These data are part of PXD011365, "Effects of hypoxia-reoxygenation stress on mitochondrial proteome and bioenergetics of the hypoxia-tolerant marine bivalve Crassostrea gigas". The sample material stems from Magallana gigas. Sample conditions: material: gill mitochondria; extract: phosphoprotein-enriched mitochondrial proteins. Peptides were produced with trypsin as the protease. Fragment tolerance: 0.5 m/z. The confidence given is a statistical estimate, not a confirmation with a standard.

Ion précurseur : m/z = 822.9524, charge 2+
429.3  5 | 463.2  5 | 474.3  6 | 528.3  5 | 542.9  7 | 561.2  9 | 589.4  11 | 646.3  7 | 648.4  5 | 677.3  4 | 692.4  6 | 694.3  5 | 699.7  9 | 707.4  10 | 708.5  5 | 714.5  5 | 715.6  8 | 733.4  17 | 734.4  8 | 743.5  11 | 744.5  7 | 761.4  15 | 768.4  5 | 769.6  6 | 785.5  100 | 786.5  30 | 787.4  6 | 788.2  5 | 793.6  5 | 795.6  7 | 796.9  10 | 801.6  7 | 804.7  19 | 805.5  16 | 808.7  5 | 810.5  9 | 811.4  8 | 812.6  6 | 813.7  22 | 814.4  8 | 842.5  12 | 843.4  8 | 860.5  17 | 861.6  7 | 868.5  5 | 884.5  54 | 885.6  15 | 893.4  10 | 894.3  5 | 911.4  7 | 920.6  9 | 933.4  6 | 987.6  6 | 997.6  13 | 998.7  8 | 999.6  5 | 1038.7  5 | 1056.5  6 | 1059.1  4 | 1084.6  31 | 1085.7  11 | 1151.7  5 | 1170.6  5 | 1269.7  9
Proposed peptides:
1. FVEGQSIVPVLQSNK - 99%
Chemical formula: C74H121N19O23
Share of listed intensity explained: 55%
Bonds covered: 6 of 14
Residues whose order the peaks leave open: F1-E3, G4-Q5, P9-V10, L11-K15
Peak identities:
mz,ion
589.4,y5
785.5,y7
884.5,y8
997.6,y9
1084.6,y10
542.9,y10 2+
1269.7,y12
561.2,b5
648.4,b6
761.4,b7
860.5,b8
1056.5,b10
768.4,y7-NH3
842.5,b8-H2O
1038.7,b10-H2O
1151.7,b11-H2O
733.4,a7
786.5,y7 iso1
861.6,b8 iso1
885.6,y8 iso1
998.7,y9 iso1
1085.7,y10 iso1